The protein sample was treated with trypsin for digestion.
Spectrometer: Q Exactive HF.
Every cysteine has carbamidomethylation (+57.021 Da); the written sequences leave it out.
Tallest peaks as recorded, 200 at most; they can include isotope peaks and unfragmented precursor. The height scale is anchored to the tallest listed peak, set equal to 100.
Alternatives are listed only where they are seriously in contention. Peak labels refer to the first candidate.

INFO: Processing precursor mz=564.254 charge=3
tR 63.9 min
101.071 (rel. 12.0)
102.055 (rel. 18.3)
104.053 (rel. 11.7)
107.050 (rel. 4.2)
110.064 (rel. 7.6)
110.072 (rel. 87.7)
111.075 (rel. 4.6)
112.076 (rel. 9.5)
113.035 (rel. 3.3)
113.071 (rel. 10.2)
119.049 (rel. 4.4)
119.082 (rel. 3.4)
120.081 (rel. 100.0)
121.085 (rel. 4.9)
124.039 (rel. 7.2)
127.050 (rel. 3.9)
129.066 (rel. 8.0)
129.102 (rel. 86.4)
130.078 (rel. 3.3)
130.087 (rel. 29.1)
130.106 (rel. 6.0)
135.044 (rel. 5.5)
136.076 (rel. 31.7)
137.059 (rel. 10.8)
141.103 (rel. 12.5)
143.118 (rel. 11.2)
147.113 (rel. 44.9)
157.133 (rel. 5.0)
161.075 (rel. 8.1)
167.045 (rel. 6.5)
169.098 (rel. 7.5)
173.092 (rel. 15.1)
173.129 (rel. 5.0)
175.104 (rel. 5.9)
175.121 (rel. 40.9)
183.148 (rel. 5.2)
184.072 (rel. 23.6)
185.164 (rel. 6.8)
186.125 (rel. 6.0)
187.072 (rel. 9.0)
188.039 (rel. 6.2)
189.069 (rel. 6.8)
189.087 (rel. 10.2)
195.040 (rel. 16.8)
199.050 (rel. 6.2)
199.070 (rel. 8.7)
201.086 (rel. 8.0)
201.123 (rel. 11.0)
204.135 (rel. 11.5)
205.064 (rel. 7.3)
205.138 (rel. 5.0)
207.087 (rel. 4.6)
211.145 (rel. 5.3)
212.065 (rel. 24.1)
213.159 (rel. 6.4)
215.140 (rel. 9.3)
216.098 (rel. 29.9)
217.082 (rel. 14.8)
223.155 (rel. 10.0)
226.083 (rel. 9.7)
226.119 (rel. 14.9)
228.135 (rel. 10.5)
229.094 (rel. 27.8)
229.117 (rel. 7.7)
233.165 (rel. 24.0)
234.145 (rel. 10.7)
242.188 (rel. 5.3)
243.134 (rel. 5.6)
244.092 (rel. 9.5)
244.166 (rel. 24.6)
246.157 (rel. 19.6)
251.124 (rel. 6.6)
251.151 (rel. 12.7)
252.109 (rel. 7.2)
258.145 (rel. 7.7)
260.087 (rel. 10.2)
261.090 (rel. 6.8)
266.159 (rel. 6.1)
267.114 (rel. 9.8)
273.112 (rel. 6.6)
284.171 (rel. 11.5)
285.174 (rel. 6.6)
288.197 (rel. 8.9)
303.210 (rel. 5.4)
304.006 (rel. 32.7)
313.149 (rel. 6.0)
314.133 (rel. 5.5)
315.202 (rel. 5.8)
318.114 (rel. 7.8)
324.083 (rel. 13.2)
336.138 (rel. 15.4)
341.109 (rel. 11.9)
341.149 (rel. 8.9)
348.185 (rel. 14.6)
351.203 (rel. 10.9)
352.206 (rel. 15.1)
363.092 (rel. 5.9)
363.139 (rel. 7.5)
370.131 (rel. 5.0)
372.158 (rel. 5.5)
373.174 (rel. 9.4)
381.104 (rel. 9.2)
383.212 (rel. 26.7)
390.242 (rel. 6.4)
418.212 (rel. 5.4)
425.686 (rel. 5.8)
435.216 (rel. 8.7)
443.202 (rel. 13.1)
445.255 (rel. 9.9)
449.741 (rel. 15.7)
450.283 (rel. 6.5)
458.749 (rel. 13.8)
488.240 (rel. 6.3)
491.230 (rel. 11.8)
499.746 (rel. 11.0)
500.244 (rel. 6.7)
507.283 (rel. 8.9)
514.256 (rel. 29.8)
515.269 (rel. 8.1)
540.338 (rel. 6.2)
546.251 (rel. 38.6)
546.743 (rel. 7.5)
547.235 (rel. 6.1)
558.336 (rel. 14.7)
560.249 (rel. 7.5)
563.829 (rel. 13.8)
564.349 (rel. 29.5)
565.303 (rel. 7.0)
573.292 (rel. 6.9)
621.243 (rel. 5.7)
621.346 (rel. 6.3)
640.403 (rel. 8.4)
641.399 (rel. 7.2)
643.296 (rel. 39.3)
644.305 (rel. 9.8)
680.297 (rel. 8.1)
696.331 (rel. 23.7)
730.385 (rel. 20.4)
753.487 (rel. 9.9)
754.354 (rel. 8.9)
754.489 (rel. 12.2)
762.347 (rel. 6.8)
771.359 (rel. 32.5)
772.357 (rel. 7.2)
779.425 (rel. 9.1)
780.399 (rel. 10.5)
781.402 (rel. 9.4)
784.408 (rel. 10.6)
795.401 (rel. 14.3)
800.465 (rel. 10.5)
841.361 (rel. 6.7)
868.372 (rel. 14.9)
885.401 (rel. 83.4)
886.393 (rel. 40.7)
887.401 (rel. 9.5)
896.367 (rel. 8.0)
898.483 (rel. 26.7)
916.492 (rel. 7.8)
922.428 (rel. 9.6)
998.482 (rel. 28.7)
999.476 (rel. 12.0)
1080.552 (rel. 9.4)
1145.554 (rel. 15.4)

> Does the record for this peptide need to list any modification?
No.

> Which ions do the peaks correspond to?
y1 at 175.12 | y2 at 246.16 | y3 at 383.21 | y4 at 514.26 | y5 at 643.30 | y6 at 771.36 | y7 at 885.40 | y7^2 at 443.20 | y8 at 998.48 | y8^2 at 499.75 | y9 at 1145.55 | b2 at 229.09 | y5-H2O^2 at 313.15 | y7-NH3 at 868.37 | y8-NH3^2 at 491.23 | b2-NH3 at 212.07 | b3-NH3 at 341.11 | internal EGM at 318.11 | internal GMF at 336.14 | imm(Q) at 101.07 | imm(E) at 102.06 | imm(M) at 104.05 | imm(H) at 110.07 | imm(F) at 120.08 | imm(H) isotope at 111.08 | imm(F) isotope at 121.09 | y8^2 isotope at 500.24 | y5 isotope at 644.31 | y6 isotope at 772.36

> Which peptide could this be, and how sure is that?
NNEGMFINQEMHAR - 99%

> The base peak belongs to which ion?
The ion observed at m/z 120.081 is imm(F). It represents the immonium ion of phenylalanine.